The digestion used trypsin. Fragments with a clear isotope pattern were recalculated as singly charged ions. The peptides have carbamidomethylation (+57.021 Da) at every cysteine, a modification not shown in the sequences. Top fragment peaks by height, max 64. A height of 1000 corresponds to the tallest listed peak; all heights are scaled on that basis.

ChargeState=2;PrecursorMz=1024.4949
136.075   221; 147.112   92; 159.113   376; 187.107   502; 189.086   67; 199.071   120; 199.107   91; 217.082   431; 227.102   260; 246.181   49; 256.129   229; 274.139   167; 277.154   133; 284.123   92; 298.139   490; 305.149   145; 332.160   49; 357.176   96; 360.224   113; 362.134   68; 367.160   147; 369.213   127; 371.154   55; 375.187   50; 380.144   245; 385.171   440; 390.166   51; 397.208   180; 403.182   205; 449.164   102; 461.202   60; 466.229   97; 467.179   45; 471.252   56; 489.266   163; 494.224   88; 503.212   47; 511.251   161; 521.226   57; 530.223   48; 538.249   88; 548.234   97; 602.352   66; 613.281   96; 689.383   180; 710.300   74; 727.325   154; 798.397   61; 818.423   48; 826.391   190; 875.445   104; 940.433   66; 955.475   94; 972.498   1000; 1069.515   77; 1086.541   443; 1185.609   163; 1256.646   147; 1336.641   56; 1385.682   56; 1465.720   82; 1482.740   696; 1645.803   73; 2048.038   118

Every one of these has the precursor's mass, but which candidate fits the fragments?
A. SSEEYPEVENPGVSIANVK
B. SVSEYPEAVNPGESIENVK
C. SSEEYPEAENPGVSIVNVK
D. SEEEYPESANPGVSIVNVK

Option B.

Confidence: 0.99
Interpreted peaks:
y1 147.112
y2 246.181
y3 360.224
y4 489.266
y5 602.352
y6 689.383
y7 818.423
y8 875.445
y9 972.498
y10 1086.541
y11 1185.609
y12 1256.646
y13 1385.682
y14 1482.740
y15 1645.803
b2 187.107
b3 274.139
b4 403.182
y4-H2O 471.252
y9-NH3 955.475
y10-NH3 1069.515
y14-NH3 1465.720
b3-H2O 256.129
b4-H2O 385.171
b5-H2O 548.234
a2 159.113
a4 375.187
internal SE-CO 189.086
internal SE-H2O 199.071
internal PE-CO 199.107
internal SE 217.082
internal PE 227.102
internal PGE 284.123
internal PEA 298.139
internal IEN 357.176
internal SEY-H2O 362.134
internal PGES 371.154
internal SEY 380.144
internal EYP 390.166
internal PEAV 397.208
internal YPEA 461.202
internal PEAVN 511.251
internal PGESIE 613.281
imm Y 136.075